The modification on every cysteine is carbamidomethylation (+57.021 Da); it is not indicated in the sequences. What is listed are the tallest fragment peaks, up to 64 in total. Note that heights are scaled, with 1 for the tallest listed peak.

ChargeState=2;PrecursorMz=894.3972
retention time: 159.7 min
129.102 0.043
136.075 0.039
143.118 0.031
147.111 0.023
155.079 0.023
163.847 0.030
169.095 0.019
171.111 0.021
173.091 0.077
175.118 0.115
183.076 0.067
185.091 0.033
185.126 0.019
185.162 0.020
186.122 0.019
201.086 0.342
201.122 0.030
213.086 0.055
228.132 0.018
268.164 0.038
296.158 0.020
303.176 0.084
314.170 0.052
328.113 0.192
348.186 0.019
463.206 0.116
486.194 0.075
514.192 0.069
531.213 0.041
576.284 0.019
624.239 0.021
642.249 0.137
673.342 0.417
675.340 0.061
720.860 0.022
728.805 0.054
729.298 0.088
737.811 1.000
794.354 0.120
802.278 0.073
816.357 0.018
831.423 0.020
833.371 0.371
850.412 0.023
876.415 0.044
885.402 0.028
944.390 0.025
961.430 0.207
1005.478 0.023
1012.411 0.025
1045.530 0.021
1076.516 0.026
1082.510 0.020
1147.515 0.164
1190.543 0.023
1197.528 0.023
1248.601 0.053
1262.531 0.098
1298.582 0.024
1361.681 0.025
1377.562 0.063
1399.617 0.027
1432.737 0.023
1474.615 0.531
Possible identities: {"EAIPDDWQCPICGAR": "very strong, 99%"}
PTMs: only the fixed ones
Calculated monoisotopic mass: 1786.7767 Da
Precursor error: +1.8 ppm
Matched intensity: 81%
Cleavage: one end was not made by the enzyme
Residues whose order the peaks leave open: E1-A2, G13-A14
Ions assigned: y12++ (737.811), y12 (1474.615), y6 (673.342), y7 (833.371), b2 (201.086), y8 (961.430), PDD internal (328.113), y9 (1147.515), PDDWQ internal (642.249), y13++ (794.354), y4 (463.206), y1 (175.118), y10 (1262.531), y12-NH3++ (729.298), y3 (303.176), a2 (173.091), PDDWQC internal (802.278), PDDW internal (514.192), b2-H2O (183.076), y11 (1377.562), PD internal (213.086), y12-H2O++ (728.805), b3 (314.170), PD-CO internal (185.091), b3-H2O (296.158), y5 (576.284), AI internal (185.126)

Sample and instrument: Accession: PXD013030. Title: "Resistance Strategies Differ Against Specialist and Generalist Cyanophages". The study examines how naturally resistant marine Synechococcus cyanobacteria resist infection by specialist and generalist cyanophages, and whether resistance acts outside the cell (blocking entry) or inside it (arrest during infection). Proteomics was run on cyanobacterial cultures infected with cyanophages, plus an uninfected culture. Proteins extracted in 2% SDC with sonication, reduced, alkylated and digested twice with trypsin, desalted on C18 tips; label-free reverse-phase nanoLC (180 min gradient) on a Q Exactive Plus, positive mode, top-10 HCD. Recorded for this sample: organism: Synechococcus; treatment: cyanophage infection. The peptides result from digestion with trypsin. Fragmentation was done with HCD.